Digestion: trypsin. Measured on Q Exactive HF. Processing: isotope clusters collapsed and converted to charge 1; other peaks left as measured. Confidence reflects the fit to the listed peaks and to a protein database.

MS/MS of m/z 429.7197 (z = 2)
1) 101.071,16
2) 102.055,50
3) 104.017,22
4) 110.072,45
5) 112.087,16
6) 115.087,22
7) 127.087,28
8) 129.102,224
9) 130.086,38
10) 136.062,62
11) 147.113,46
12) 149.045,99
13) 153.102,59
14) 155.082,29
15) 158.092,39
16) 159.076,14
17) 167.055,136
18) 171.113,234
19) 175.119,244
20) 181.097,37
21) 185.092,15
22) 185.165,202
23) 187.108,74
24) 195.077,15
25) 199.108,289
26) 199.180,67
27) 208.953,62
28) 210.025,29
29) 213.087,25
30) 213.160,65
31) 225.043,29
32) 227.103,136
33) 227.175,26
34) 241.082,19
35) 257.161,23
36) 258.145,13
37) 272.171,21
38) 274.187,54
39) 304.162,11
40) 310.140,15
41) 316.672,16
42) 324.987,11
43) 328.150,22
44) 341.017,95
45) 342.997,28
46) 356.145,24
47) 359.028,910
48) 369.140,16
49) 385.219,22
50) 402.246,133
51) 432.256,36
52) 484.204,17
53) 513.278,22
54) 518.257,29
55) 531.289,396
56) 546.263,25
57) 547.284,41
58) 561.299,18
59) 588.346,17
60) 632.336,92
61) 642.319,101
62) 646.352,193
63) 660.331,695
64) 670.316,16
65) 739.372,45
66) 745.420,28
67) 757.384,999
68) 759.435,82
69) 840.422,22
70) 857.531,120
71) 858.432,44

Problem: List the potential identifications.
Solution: TPEEQVR (99%)

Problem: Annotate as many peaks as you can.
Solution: 101.071 [imm. Q], 102.055 [imm. E], 112.087 [imm. R-NH3], 158.092 [y1-NH3], 171.113 [a2], 175.119 [y1], 181.097 [b2-H2O], 199.108 [b2], 227.103 [PE internal], 257.161 [y2-NH3], 274.187 [y2], 310.140 [b3-H2O], 328.150 [b3], 356.145 [PEE internal], 385.219 [y3-NH3], 402.246 [y3], 484.204 [PEEQ internal], 513.278 [y4-H2O], 531.289 [y4], 642.319 [y5-H2O], 660.331 [y5], 739.372 [y6-H2O], 757.384 [y6], 858.432 [p]

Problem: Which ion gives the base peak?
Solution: The peak at m/z 757.384 comes from y6, that is, the last 6 residues (PEEQVR), charge 1+.

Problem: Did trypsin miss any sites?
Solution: Zero missed sites.